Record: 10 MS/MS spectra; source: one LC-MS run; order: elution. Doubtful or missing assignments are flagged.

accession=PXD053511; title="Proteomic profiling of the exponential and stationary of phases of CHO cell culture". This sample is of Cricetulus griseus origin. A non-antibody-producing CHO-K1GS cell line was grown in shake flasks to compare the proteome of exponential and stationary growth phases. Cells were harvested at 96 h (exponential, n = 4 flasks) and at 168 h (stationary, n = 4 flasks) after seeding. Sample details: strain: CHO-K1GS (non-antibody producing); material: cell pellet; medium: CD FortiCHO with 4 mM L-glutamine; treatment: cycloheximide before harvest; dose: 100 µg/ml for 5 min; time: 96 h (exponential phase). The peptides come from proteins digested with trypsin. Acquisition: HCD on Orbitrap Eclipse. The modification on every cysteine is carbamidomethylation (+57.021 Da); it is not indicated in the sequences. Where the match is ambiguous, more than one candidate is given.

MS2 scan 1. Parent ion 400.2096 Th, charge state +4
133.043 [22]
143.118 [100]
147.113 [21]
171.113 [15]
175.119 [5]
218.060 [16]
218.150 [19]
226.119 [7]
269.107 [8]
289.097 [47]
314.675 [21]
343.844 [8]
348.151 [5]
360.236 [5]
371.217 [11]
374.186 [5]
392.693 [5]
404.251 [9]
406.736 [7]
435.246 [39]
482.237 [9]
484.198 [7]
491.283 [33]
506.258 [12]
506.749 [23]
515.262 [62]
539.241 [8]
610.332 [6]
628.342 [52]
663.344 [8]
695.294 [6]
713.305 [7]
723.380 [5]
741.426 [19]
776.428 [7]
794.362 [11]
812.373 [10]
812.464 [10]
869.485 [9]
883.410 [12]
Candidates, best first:
1) MHSQIPQITSDGKR: fairly confident, 90%
Error: +3.2 ppm | Bonds covered: 6 of 13
Peak annotations: 175.119 y1, 269.107 b2, 360.236 y3, 484.198 b4, 663.344 y6, 776.428 y7
Likely co-fragmented peptide: GLCGAIHSSVAK/3 at m/z 400.55, with 147.113 y1, 171.113 b2, 218.150 y2, 404.251 y4, 491.283 y5, 628.342 y6, 741.426 y7, 812.464 y8, 869.485 y9, 883.410 b9

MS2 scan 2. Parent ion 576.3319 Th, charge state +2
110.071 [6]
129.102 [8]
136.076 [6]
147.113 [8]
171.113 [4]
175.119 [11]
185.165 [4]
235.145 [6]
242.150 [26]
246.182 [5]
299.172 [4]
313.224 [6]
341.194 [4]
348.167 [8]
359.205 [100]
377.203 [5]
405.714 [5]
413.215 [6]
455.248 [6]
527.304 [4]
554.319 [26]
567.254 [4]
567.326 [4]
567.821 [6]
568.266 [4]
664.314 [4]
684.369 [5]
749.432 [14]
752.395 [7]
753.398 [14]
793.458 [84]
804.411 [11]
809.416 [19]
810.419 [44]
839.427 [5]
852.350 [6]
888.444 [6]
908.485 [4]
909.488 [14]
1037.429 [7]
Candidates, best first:
1) TPLRPLDPSR: fairly confident, 85%
2) none of these: doubtful, 15%
Error: +2.9 ppm | Bonds covered: 3 of 9
Peak annotations: 171.113 a2, 175.119 y1, 341.194 y3-H2O, 359.205 y3, 567.326 parent-H2O++, 567.821 parent-NH3++, 684.369 y6, 793.458 b7
Likely co-fragmented peptide: AGLVGPELHEK/2 at m/z 575.32, with 147.113 y1, 242.150 b3, 413.215 y3, 752.395 y6, 809.416 y7, 908.485 y8

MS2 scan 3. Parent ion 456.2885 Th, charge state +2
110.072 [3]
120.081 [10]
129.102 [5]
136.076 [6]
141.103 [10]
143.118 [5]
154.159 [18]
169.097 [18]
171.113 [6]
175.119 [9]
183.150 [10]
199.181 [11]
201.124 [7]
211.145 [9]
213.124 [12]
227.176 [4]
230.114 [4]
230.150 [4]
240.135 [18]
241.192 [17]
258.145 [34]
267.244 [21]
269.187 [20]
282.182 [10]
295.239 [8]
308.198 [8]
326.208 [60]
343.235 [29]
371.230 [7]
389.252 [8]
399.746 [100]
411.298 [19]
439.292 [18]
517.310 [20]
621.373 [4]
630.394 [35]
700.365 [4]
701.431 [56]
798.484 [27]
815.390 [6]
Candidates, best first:
1) LPALQTLR: confident, 99%
Error: +2.7 ppm | Bonds covered: 6 of 7 | Taxon: Cricetulus griseus
Peak annotations: 141.103 PA-CO internal, 169.097 PA internal, 175.119 y1, 183.150 a2, 211.145 b2, 230.114 QT internal, 282.182 b3, 389.252 y3, 399.746 y7++, 517.310 y4, 630.394 y5, 701.431 y6, 798.484 y7

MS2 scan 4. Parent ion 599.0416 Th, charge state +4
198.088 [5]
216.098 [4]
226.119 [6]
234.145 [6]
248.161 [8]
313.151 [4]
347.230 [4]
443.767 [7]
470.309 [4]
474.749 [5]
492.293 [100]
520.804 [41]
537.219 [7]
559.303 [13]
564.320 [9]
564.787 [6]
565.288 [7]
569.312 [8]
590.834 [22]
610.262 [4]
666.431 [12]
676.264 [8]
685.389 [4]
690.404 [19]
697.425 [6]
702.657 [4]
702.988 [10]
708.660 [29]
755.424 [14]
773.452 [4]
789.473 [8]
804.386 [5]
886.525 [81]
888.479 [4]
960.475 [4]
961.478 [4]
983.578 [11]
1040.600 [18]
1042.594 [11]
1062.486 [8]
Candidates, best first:
1) VGIPQEHVDHDDYDANQLLSK: fairly confident, 90%
Error: +3.2 ppm | Bonds covered: 5 of 20
Peak annotations: 234.145 y2, 347.230 y3, 685.389 y6-NH3, 708.660 y18+++, 773.452 y7, 888.479 y8, 1062.486 y18++

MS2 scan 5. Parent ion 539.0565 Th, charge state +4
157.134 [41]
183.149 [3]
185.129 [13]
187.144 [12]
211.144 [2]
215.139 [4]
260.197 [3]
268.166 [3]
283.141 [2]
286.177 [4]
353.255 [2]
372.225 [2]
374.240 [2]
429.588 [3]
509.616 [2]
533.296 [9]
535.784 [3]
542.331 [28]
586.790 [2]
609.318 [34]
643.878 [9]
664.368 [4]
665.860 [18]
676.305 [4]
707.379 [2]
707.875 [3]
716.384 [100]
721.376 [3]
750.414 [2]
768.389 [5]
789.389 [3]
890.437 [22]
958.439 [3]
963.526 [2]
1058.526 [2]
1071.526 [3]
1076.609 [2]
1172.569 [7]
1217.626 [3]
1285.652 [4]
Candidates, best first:
1) LKPDEGGAVPILNVSYKPQK: fairly confident, 90%
Error: +3.6 ppm | Bonds covered: 6 of 19 | Taxon: Cricetulus griseus
Peak annotations: 372.225 y3, 429.588 y11+++, 643.878 y11++, 750.414 y6, 768.389 b8, 963.526 y8, 1076.609 y9

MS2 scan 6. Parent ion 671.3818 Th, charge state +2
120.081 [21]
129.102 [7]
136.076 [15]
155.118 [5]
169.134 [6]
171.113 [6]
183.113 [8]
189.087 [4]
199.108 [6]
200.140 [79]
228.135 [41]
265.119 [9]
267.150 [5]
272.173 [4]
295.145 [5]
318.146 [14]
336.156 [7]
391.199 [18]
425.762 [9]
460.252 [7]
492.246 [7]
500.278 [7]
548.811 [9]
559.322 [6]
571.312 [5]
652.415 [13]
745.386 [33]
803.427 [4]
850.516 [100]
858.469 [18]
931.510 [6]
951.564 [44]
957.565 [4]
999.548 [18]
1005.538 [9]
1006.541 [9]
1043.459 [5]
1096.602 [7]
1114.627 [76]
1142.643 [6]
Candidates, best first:
1) NIYTPTPLLGPR: fairly confident, 90%
Error: +2.8 ppm | Bonds covered: 5 of 11 | Taxon: Cricetulus griseus
Peak annotations: 136.076 imm(Y), 171.113 LG internal, 199.108 TP internal, 200.140 a2, 228.135 b2, 265.119 YT internal, 272.173 y2, 391.199 b3, 425.762 y8++, 492.246 b4, 548.811 y10-H2O++, 652.415 y6, 850.516 y8, 951.564 y9, 1114.627 y10

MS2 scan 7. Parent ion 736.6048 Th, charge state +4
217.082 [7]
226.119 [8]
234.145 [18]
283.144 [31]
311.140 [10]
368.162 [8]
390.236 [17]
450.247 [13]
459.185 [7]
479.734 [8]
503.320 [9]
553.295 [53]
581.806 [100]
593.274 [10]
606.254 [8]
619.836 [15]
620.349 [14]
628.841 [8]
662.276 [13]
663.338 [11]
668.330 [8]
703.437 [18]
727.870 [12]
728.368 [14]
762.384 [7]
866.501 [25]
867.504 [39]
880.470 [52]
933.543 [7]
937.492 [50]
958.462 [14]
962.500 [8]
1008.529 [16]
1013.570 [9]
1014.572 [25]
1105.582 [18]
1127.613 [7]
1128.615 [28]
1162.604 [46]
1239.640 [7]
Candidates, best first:
1) LLHLLLDDMPVKPYSDGEGGMEDENR: tentative, 60%
2) none of these: tentative, 40%
Peak annotations: 662.276 y5, 933.543 b8
Likely co-fragmented peptide: FYGPAGPYGIFAGR/2 at m/z 736.87, with 311.140 b2, 368.162 b3, 450.247 y4, 593.274 b6, 620.349 y6, 880.470 y8, 937.492 y9, 1008.529 y10, 1105.582 y11, 1162.604 y12

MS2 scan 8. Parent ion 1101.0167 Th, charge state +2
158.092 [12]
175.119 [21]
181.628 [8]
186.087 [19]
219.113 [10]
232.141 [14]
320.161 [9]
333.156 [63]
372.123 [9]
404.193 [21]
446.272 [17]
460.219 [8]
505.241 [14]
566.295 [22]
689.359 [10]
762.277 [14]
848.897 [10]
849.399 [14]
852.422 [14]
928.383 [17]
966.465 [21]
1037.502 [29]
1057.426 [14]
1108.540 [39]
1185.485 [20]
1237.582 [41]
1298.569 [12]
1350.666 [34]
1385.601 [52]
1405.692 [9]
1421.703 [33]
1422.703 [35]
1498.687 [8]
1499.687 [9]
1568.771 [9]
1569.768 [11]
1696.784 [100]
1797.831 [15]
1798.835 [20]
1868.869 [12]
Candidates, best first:
1) NAFATPTISLQESCDYLDR: confident, 99%
Error: +3.7 ppm | Bonds covered: 12 of 18 | Taxon: Cricetulus griseus
Peak annotations: 158.092 a2, 175.119 y1, 186.087 b2, 219.113 AF internal, 320.161 FAT internal, 333.156 b3, 404.193 b4, 505.241 b5, 566.295 y4, 848.897 y14++, 849.399 y14++ M+1, 928.383 y7, 1057.426 y8, 1185.485 y9, 1298.569 y10, 1385.601 y11, 1498.687 y12, 1499.687 y12 M+1, 1696.784 y14, 1797.831 y15, 1798.835 y15 M+1, 1868.869 y16
Likely co-fragmented peptide: EMEENFALEAANYQDTIGR/2 at m/z 1101.00, with 232.141 y2, 446.272 y4, 689.359 y6, 852.422 y7, 966.465 y8, 1037.502 y9, 1108.540 y10, 1237.582 y11, 1350.666 y12, 1421.703 y13, 1568.771 y14

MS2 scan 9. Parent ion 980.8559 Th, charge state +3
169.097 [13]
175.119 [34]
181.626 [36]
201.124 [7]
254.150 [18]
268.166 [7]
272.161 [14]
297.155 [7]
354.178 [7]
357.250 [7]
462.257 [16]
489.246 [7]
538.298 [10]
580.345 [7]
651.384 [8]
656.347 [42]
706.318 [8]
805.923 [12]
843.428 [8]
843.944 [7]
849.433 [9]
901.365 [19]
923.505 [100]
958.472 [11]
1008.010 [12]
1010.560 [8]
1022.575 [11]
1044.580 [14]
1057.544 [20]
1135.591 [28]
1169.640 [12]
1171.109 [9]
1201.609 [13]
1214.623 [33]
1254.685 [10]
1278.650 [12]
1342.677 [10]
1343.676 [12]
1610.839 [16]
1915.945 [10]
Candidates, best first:
1) ISALQSAGVVVSMSPAQLGSTIYKEFEK: fairly confident, 90%
Error: +4.9 ppm | Bonds covered: 12 of 27 | Taxon: Cricetulus griseus
Peak annotations: 201.124 b2, 254.150 b3-H2O, 272.161 b3, 297.155 PAQ internal, 805.923 y14++, 843.428 y6, 849.433 y15++, 958.472 y17++, 1008.010 y18++, 1135.591 y21++, 1171.109 y22++, 1201.609 y10, 1214.623 y23++, 1278.650 y24++, 1610.839 y14, 1915.945 y17

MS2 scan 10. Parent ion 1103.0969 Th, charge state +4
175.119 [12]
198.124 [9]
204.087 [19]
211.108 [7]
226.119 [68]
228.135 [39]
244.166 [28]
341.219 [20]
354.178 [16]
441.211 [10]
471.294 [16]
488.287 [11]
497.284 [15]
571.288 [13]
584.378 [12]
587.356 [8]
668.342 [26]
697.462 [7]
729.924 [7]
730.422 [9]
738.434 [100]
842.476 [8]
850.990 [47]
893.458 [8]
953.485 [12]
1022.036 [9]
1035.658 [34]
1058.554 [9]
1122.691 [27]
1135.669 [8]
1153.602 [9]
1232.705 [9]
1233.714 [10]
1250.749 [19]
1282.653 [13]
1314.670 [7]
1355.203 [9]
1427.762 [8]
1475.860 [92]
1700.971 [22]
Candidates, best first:
1) VQLFVDDQLQQIESLREPPPTFQPQPQQSPQLLLGGLPK: fairly confident, 90%
Error: +3.5 ppm | Bonds covered: 16 of 38
Peak annotations: 198.124 QP-CO internal, 211.108 b2-NH3, 226.119 QP internal, 228.135 b2, 244.166 y2, 341.219 b3, 354.178 QPQ internal, 441.211 PQQS internal, 471.294 y5, 488.287 b4, 571.288 PPTFQ internal, 584.378 y6, 587.356 b5, 668.342 PPPTFQ internal, 697.462 y7, 729.924 y14-NH3++, 730.422 y14-NH3++ M+1, 738.434 y14++, 842.476 y16-NH3++, 850.990 y16++, 1035.658 y10, 1058.554 b9, 1122.691 y11, 1233.714 y12-NH3, 1250.749 y12, 1282.653 b22-NH3++, 1314.670 b11, 1355.203 b23++, 1427.762 b12, 1475.860 y14, 1700.971 y16